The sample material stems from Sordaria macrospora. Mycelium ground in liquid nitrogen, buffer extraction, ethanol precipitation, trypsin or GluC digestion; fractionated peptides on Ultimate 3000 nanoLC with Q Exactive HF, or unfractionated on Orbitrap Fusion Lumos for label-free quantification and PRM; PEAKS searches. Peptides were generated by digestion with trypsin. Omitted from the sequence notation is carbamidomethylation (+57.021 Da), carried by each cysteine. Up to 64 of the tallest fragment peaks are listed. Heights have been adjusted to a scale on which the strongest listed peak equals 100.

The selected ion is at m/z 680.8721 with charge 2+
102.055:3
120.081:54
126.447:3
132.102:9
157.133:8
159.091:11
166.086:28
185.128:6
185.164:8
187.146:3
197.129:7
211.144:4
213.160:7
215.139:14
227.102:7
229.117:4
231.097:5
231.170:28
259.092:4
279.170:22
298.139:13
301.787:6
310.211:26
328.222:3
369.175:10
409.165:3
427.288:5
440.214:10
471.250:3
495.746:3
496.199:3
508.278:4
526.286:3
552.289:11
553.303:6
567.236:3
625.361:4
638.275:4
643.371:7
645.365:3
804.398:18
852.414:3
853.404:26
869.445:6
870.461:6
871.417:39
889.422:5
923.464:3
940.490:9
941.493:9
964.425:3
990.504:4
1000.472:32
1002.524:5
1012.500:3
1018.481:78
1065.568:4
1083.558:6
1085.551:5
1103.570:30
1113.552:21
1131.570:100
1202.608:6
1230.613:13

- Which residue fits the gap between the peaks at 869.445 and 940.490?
  The observed gap, 71.045, agrees with the residue mass of alanine (A), 71.037.

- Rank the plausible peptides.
  LTLVSEPEAAALF (99%)

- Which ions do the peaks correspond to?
  102.055 imm E | 120.081 imm F | 166.086 y1 | 187.146 a2 | 197.129 b2-H2O | 215.139 b2 | 279.170 y2 | 298.139 int PEA | 310.211 b3-H2O | 328.222 b3 | 369.175 int PEAA | 427.288 b4 | 440.214 int PEAAA | 625.361 b6-H2O | 643.371 b6 | 869.445 b8 | 940.490 b9 | 941.493 b9 M+1

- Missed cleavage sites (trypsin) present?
  Zero missed sites.